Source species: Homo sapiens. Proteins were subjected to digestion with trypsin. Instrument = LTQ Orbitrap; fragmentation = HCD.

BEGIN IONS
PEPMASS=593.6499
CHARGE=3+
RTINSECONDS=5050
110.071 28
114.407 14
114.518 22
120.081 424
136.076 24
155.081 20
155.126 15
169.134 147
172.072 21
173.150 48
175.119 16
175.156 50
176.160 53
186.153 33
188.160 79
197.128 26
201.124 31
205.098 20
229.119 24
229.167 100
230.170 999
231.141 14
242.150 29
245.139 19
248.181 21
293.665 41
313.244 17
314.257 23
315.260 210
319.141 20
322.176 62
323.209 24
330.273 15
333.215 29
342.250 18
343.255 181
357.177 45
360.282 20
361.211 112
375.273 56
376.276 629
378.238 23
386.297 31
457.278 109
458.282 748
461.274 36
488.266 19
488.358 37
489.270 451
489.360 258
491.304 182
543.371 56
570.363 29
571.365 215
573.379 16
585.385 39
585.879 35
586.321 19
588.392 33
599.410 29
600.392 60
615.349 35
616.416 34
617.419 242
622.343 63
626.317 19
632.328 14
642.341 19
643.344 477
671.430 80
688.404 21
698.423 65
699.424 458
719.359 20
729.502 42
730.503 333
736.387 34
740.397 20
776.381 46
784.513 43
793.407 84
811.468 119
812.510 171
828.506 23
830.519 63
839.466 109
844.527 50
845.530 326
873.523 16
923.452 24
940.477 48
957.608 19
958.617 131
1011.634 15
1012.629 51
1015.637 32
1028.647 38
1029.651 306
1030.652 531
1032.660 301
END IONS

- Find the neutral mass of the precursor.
  1777.928 Da. Working: subtract the proton mass 1.00728 from the m/z, then multiply by 3.

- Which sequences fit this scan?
  1. (+229.16)-MQPGPVFGNMDK(+229.16), very strong

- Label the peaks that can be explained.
  376.28 [y1+], 491.30 [y2+], 622.34 [y3+], 736.39 [y4+], 793.41 [y5+], 940.48 [y6+], 361.21 [b1+], 489.27 [b2+], 586.32 [b3+], 643.34 [b4+], 740.40 [b5+], 839.47 [b6+], 719.36 [y4-NH3+], 776.38 [y5-NH3+], 923.45 [y6-NH3+], 626.32 [b4-NH3+], 333.22 [a1+], 461.27 [a2+], 615.35 [a4+], 811.47 [a6+], 319.14 [int FGN], 120.08 [imm. F], 230.17 [cleaved tag]